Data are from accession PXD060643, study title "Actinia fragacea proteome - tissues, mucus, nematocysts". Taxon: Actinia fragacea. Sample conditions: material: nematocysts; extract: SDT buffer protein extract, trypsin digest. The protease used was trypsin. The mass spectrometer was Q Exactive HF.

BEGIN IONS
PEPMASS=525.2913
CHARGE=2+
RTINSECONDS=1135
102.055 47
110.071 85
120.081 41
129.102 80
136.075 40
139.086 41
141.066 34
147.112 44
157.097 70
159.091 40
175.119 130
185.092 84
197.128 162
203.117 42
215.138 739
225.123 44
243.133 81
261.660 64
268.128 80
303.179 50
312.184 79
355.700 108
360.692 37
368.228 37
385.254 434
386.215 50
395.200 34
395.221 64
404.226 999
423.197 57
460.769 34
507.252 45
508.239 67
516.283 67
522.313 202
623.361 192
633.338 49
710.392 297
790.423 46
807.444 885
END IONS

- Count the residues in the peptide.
  Residues: 9.

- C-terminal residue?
  Arginine, symbol R.

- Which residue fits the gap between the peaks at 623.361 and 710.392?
  For a gap of 87.031, the match is serine (S), with residue mass 87.032.

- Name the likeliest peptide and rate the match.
  - ELPSTHPIR, secure

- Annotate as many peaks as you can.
  102.06 a(1), 110.07 immonium H, 157.10 int PS-CO, 175.12 y(1), 185.09 int PS, 215.14 a(2), 225.12 b(2)-H2O, 243.13 b(2), 261.66 y(4)++, 303.18 y(5)-H2O++, 312.18 y(5)++, 355.70 y(6)++, 368.23 y(3)-NH3, 385.25 y(3), 395.22 y(7)-H2O++, 404.23 y(7)++, 423.20 int PSTH, 460.77 y(8)++, 516.28 p-H2O++, 522.31 y(4), 623.36 y(5), 633.34 int PSTHPI, 710.39 y(6), 790.42 y(7)-NH3, 807.44 y(7)